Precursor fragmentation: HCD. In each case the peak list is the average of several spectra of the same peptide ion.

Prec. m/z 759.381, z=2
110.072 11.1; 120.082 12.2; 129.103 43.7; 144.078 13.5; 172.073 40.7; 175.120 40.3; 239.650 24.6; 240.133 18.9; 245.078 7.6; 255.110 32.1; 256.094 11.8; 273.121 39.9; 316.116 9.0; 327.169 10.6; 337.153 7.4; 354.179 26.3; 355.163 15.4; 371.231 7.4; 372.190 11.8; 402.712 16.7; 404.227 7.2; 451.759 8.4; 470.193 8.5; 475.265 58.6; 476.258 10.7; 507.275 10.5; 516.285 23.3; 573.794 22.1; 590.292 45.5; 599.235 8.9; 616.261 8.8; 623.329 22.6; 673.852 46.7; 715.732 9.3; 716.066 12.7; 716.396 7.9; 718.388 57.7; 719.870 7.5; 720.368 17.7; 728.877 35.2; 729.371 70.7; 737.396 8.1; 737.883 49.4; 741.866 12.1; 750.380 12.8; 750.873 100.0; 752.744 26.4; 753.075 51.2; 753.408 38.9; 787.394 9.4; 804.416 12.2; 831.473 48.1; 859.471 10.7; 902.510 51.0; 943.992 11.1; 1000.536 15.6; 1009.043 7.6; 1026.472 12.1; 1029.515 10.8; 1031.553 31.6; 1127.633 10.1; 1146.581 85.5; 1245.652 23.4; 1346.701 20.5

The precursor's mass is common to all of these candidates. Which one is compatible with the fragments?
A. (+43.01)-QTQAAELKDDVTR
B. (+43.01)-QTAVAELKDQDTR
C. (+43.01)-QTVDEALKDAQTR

Choice C ((+43.01)-QTVDEALKDAQTR).

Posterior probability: 99%
Annotated peaks: {"y(1)": 175.12, "y(3)": 404.23, "y(4)": 475.27, "y(5)": 590.29, "y(6)": 718.39, "y(7)": 831.47, "y(8)": 902.51, "y(8) 2+": 451.76, "y(9)": 1031.55, "y(9) 2+": 516.29, "y(10)": 1146.58, "y(10) 2+": 573.79, "y(11)": 1245.65, "y(11) 2+": 623.33, "y(12)": 1346.70, "y(12) 2+": 673.85, "b(1)": 172.07, "b(2)": 273.12, "b(3)": 372.19, "b(5)": 616.26, "y(9)-H2O 2+": 507.28, "b(2)-H2O": 255.11, "b(2)-NH3": 256.09, "b(3)-H2O": 354.18, "b(3)-NH3": 355.16, "b(4)-NH3": 470.19, "b(5)-NH3": 599.24, "b(9)-NH3": 1026.47, "a(1)": 144.08, "precursor-H2O 2+": 750.38, "precursor-NH3 2+": 750.87, "internal DE": 245.08, "internal DEA": 316.12}